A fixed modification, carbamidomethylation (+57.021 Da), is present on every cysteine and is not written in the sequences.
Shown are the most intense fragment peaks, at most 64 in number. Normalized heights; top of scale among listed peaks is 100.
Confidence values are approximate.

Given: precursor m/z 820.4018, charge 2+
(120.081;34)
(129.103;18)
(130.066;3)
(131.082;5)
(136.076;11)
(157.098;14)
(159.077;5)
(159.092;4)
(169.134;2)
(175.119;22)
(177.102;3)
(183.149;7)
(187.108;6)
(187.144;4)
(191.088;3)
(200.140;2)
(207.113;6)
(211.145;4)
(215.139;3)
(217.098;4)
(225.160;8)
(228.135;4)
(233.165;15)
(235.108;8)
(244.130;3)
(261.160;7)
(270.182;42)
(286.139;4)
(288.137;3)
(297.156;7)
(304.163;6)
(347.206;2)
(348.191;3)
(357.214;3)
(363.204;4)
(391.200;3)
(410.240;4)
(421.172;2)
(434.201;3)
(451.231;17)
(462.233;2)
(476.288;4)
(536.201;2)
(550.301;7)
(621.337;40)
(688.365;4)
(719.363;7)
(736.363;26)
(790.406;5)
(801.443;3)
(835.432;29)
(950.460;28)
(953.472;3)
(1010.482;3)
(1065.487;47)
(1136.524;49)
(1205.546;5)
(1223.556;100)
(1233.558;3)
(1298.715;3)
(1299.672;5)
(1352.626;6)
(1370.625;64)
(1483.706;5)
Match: GVIFSADDVDAVFER
Confidence: 99%
Mods: none
Elemental formula: C73H110N18O25
Calculated monoisotopic mass: 1638.7890 Da
Bond coverage: 13 of 14
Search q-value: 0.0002
From protein: Glyoxalase-like domain protein (SRIMR7_16720, A0ABY3Z0H6)
Location: 84-98
Ion assignments: imm. F 120.081, a2 129.103, int(SA-CO) 131.082, b2 157.098, int(SA) 159.077, y1 175.119, int(FS-CO) 207.113, int(FS-H2O) 217.098, int(IF-CO) 233.165, int(FS) 235.108, int(IF) 261.160, b3 270.182, int(VDA) 286.139, y2 304.163, int(IFS) 348.191, int(FSAD) 421.172, y3-NH3 434.201, y3 451.231, y4 550.301, y5 621.337, y6 736.363, y7 835.432, y8 950.460, y9 1065.487, y10 1136.524, y11-H2O 1205.546, y11 1223.556, y12-H2O 1352.626, y12 1370.625, y13 1483.706

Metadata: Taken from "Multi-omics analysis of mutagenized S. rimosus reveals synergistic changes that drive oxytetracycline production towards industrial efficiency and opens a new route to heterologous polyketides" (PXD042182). Source species: Streptomyces rimosus subsp. rimosus. Conditions of this sample: material: cells. The protease here was trypsin. Tandem mass spectra were obtained on Q Exactive HF. Where isotope peaks gave a fragment's charge, it was converted to its singly charged m/z.